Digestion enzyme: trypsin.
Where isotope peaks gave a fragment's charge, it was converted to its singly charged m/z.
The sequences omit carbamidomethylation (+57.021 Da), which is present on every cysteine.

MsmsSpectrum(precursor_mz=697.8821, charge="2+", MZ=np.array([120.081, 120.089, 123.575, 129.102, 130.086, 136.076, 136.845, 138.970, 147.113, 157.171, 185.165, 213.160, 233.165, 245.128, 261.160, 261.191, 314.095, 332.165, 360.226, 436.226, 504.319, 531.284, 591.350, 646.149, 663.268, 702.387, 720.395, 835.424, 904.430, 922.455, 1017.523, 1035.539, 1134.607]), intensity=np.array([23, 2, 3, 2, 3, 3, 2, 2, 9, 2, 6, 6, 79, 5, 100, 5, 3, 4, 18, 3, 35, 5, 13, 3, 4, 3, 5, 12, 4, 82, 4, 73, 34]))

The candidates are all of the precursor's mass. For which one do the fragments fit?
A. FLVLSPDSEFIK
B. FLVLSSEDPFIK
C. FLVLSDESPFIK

Candidate C.

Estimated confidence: near certain
Peak labels:
- imm F, 120.081
- y1-H2O, 129.102
- y1-NH3, 130.086
- y1, 147.113
- int LV-CO, 185.165
- int LV, 213.160
- a2, 233.165
- int PF, 245.128
- b2, 261.160
- b3, 360.226
- y4, 504.319
- y5, 591.350
- y6-H2O, 702.387
- y6, 720.395
- y7, 835.424
- y8, 922.455
- y9-H2O, 1017.523
- y9, 1035.539
- y10, 1134.607